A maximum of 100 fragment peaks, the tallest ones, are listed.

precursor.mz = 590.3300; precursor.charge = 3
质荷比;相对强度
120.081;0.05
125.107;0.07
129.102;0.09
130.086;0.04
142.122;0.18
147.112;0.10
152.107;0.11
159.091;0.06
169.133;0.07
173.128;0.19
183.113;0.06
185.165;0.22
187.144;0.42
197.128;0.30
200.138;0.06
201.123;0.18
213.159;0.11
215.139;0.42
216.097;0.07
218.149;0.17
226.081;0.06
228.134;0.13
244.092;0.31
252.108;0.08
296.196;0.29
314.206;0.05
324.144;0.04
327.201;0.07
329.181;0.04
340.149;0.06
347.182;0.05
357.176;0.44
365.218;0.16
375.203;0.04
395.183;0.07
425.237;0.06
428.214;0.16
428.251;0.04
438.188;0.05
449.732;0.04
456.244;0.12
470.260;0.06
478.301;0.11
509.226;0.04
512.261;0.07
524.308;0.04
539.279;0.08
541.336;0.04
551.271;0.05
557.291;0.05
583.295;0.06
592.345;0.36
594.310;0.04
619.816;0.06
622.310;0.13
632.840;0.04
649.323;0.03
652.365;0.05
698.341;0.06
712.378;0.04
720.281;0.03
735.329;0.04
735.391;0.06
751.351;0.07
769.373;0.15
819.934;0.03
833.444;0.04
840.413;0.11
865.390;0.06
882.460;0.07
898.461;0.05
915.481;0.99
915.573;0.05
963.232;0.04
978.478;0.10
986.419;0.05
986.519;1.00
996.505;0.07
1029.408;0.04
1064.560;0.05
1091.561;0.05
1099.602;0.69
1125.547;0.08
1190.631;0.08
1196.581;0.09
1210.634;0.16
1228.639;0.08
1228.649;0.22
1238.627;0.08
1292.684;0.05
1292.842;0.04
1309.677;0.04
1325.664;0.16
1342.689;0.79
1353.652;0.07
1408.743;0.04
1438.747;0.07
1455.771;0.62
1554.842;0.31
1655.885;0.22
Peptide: LTVINELAWHNLFAK 99%
PTMs: none
Molecular formula: C84H129N21O21
Error: +0.6 ppm
Bond coverage: 13 of 14
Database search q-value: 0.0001
Order taken from the database: W9-H10
Fragment matches: 147.112 y1+, 218.149 y2+, 365.218 y3+, 183.113 y3++, 478.301 y4+, 592.345 y5+, 915.481 y7+, 986.519 y8+, 1099.602 y9+, 1228.649 y10+, 1342.689 y11+, 1455.771 y12+, 1554.842 y13+, 1655.885 y14+, 215.139 b2+, 314.206 b3+, 541.336 b5+, 129.102 y1-H2O+, 130.086 y1-NH3+, 200.138 y2-H2O+, 201.123 y2-NH3+, 712.378 y6-NH3+, 898.461 y7-NH3+, 449.732 y7-NH3++, 1210.634 y10-H2O+, 1325.664 y11-NH3+, 1438.747 y12-NH3+, 819.934 y14-NH3++, 197.128 b2-H2O+, 296.196 b3-H2O+, 524.308 b5-NH3+, 652.365 b6-H2O+, 187.144 a2+, 185.165 internal-VI-CO, 213.159 internal-VI, 216.097 internal-NE-CO, 226.081 internal-NE-H2O, 228.134 internal-IN, 244.092 internal-NE, 252.108 internal-HN, 324.144 internal-WH, 327.201 internal-VIN, 357.176 internal-INE, 375.203 internal-NLF, 395.183 internal-AWH, 428.214 internal-NELA, 428.251 internal-TVIN, 438.188 internal-WHN, 456.244 internal-VINE, 470.260 internal-INEL, 509.226 internal-AWHN, 512.261 internal-HNLF, 551.271 internal-WHNL, 120.081 imm(F), 159.091 imm(W)

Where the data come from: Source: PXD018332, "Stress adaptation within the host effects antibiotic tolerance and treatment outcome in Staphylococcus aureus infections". The sample was sourced from Staphylococcus aureus. Insoluble protein fraction digested with trypsin by microwave-assisted digestion (60°C, 30 min), dried, dissolved in 0.1% formic acid; nanoAcquity UPLC coupled to Q Exactive, HCD fragmentation. Experimental condition: extract: insoluble protein fraction, trypsin digest. The digesting enzyme was trypsin. Tandem mass spectra were obtained on Q Exactive.